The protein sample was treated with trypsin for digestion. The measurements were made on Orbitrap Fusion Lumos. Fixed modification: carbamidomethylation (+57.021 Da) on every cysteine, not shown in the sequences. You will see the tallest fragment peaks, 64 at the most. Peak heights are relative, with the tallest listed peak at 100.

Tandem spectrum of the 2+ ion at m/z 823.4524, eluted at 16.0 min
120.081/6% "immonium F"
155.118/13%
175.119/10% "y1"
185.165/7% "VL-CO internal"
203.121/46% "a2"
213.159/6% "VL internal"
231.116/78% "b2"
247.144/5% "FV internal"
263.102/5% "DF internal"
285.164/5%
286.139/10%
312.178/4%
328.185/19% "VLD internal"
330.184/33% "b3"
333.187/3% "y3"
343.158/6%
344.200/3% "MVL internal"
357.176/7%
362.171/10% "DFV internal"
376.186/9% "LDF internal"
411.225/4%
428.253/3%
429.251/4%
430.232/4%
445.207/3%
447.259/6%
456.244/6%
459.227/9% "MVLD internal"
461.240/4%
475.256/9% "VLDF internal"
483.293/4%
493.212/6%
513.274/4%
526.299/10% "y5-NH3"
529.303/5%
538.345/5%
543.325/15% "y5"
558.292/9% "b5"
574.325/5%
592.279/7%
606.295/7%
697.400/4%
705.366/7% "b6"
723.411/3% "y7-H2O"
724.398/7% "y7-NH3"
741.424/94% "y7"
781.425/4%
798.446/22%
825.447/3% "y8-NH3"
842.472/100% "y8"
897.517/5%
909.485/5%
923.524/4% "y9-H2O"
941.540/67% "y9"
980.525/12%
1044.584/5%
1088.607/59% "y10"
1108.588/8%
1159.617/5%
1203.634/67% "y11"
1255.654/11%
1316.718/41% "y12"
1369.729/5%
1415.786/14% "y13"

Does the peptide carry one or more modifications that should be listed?
No, none to report.

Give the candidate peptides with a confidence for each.
VMVLDFVTPTPLGTR
Estimated probability: 0.99

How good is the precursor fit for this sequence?
m/z (calc) = 823.4527; error = -0.4 ppm.

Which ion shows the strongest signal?
The peak at m/z 842.472 is assigned to y8, which represents the last 8 residues (TPTPLGTR), charge 1+.